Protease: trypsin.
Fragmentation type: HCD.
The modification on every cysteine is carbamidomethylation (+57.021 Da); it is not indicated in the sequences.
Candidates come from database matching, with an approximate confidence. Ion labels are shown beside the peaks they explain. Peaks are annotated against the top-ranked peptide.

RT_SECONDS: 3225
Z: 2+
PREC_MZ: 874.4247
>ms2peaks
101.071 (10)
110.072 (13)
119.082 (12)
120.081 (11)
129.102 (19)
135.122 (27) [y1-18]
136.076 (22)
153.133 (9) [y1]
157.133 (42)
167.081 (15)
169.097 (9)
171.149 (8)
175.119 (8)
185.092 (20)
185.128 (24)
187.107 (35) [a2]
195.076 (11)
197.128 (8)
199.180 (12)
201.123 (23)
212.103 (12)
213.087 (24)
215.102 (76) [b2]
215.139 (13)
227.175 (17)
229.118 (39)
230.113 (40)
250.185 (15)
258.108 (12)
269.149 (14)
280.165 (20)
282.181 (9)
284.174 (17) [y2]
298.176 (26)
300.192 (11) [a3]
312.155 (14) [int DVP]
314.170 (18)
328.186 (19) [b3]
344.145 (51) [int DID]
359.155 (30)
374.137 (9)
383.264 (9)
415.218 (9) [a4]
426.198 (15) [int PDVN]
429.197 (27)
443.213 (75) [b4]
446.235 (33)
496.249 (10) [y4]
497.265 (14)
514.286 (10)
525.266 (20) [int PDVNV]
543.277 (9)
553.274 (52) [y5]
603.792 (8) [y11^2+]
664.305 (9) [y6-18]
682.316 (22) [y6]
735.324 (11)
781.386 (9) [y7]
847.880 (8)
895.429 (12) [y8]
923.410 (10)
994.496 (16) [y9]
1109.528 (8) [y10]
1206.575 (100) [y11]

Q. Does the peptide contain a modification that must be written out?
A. Yes. Mods: a heavy SILAC label on K16.

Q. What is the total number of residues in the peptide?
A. A total of 16 residues.

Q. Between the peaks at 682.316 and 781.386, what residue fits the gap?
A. Measured gap 99.070 versus residue mass 99.068: a match to valine (V).

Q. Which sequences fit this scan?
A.
  VDIDVPDVNVEGPDMK[Label:13C(6)] (confidence 0.90)